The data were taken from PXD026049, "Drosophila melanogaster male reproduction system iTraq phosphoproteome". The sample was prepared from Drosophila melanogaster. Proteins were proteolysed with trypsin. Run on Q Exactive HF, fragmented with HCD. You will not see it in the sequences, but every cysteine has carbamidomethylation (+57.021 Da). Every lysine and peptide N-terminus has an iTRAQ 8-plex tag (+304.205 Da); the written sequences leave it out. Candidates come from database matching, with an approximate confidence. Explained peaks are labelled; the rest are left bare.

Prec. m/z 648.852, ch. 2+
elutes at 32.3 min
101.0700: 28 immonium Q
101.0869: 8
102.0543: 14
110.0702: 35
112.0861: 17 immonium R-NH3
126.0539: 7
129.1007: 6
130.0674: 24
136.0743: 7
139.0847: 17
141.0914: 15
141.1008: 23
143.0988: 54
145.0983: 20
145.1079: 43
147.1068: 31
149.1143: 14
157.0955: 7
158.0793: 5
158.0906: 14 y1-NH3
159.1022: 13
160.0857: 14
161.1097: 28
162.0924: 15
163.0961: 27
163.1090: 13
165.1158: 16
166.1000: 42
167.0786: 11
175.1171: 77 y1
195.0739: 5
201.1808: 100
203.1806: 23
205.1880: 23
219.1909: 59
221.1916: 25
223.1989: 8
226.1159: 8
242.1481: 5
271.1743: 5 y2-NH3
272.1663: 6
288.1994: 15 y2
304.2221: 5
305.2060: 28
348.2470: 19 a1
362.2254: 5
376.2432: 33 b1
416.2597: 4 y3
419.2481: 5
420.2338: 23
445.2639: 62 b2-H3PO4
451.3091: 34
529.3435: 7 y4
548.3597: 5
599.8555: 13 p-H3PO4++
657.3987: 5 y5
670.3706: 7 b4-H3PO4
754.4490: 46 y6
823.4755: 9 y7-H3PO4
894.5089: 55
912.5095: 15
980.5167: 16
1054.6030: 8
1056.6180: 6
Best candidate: AS[Phospho]PQLQLR (prob. 99%)
Modified residues: phosphorylation on S2; Elemental formula: C46[13C]7H94N16[15N]O18P; Calculated mass: 1295.6906 Da; Cleavages seen: 7 of 7; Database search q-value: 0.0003; Protein match: Megalin, isoform A (mgl, A8JTM7); Position in protein: 4737-4744; Species: Drosophila melanogaster; Stretches of unproven order: none